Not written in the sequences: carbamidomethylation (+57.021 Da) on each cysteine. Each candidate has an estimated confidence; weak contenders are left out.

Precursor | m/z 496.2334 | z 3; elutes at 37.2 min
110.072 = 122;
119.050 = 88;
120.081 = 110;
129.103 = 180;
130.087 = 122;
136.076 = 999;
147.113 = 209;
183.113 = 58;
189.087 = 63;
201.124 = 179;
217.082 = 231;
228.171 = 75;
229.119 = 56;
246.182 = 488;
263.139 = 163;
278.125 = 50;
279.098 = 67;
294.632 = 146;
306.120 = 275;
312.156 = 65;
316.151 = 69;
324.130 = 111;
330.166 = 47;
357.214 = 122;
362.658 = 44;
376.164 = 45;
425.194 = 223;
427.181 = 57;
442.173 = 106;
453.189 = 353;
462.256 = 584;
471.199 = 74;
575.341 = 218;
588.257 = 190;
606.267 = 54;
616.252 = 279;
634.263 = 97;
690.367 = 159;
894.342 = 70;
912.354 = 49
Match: EGHFYYN[+0.9840]ISEVK (high)
Modifications: deamidation on N7; Monoisotopic mass: 1485.6776 Da; Mass error: +0.5 ppm; Intensity explained: 83%; Protein match: Phospholipid transfer protein (PLTP, P55058); Location: 58-69; Species: Homo sapiens; Observed mass: 1485.678 Da; Residues whose order the peaks leave open: E1-H3, S9-E10
Identified fragments:
110.072	immonium H
120.081	immonium F
129.103	y1-H2O
130.087	y1-NH3
136.076	immonium Y
147.113	y1
183.113	int IS-H2O
189.087	int SE-CO
201.124	int IS
217.082	int SE
228.171	y2-H2O
229.119	int N[+0.9840]I
246.182	y2
279.098	int YN[+0.9840]
306.120	b3-H2O
312.156	int ISE-H2O
316.151	int N[+0.9840]IS
324.130	b3
330.166	int ISE
357.214	y3-H2O
453.189	b4-H2O
462.256	y4
471.199	b4
575.341	y5
606.267	a5
616.252	b5-H2O
634.263	b5
690.367	y6
894.342	b7-H2O
912.354	b7

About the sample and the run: Taxonomy: Homo sapiens. Digestion protease: trypsin. Peptides were fragmented with HCD.